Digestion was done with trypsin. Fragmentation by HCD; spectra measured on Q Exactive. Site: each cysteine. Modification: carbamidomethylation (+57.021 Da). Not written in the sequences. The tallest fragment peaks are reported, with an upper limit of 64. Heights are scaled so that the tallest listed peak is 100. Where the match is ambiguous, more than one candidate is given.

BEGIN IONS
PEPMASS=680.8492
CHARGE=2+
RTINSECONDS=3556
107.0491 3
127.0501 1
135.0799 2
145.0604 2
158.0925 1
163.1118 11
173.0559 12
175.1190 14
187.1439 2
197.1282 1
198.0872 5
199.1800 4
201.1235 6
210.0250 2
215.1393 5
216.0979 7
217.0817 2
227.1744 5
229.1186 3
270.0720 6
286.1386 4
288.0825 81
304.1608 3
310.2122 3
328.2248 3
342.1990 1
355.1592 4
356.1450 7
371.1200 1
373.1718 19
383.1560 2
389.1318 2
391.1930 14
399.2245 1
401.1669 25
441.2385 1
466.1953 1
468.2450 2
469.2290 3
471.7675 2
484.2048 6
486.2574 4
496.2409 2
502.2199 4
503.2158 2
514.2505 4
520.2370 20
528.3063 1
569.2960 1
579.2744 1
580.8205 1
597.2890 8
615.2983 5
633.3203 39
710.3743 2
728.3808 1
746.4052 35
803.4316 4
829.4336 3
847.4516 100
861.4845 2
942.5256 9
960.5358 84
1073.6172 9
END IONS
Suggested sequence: DGDILTLLESER (99%)
Modifications: none | Chemical formula: C57H97N15O23 | Error: -3.2 ppm | Cleavages seen: 10 of 11 | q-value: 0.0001 | Measured neutral mass: 1359.684 Da
Ions assigned:
- y1, 175.1190
- y2, 304.1608
- y3, 391.1930
- y4, 520.2370
- y5, 633.3203
- y6, 746.4052
- y7, 847.4516
- y8, 960.5358
- y9, 1073.6172
- b2, 173.0559
- b3, 288.0825
- b4, 401.1669
- b5, 514.2505
- b6, 615.2983
- b7, 728.3808
- y1-NH3, 158.0925
- y7-H2O, 829.4336
- y8-H2O, 942.5256
- y8-H2O²⁺, 471.7675
- y9-H2O²⁺, 528.3063
- b3-H2O, 270.0720
- b4-H2O, 383.1560
- b5-H2O, 496.2409
- b6-H2O, 597.2890
- b7-H2O, 710.3743
- a2, 145.0604
- a4, 373.1718
- a5, 486.2574
- internal LT-CO, 187.1439
- internal LT-H2O, 197.1282
- internal IL-CO, 199.1800
- internal DI-CO, 201.1235
- internal LT, 215.1393
- internal ES, 217.0817
- internal IL, 227.1744
- internal DI, 229.1186
- internal GDI, 286.1386
- internal ILT-H2O, 310.2122
- internal ILT, 328.2248
- internal GDIL, 399.2245